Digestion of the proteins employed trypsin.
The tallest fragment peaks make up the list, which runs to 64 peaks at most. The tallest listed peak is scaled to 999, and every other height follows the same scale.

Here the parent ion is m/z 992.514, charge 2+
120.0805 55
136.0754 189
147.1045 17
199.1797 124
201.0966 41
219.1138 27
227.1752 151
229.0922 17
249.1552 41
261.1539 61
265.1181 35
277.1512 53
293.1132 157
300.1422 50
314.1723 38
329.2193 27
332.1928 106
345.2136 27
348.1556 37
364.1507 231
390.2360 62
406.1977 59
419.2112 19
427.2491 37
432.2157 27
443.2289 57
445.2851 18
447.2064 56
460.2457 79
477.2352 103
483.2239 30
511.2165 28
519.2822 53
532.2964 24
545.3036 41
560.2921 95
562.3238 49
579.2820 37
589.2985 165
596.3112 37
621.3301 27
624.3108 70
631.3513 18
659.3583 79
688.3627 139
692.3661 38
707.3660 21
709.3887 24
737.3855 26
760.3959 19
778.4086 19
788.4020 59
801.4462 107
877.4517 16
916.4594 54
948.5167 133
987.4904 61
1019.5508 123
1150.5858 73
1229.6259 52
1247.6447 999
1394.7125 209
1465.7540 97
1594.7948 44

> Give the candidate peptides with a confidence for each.
#1 LLYEAFPMAFLVEQAGGK (0.99)

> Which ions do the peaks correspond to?
120.0805 (imm(F)), 136.0754 (imm(Y)), 199.1797 (a2), 219.1138 (internal AF), 227.1752 (b2), 261.1539 (y3), 265.1181 (internal YE-CO), 293.1132 (internal YE), 332.1928 (y4), 348.1556 (internal EAF), 364.1507 (internal YEA), 390.2360 (b3), 406.1977 (internal LYE), 443.2289 (y5-NH3), 447.2064 (internal AFPM), 477.2352 (internal LYEA), 511.2165 (internal YEAF), 519.2822 (b4), 560.2921 (internal PMAFL), 589.2985 (y6), 659.3583 (internal PMAFLV), 688.3627 (y7), 709.3887 (a6), 737.3855 (b6), 801.4462 (y8), 948.5167 (y9), 1019.5508 (y10), 1150.5858 (y11), 1229.6259 (y12-H2O), 1247.6447 (y12), 1394.7125 (y13), 1465.7540 (y14), 1594.7948 (y15)

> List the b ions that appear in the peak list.
b2, b3, b4 and b6.

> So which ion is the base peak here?
m/z 1247.6447 is assigned as y12, that is, the last 12 residues (PMAFLVEQAGGK), charge 1+.

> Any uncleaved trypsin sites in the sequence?
Missed cleavages: none.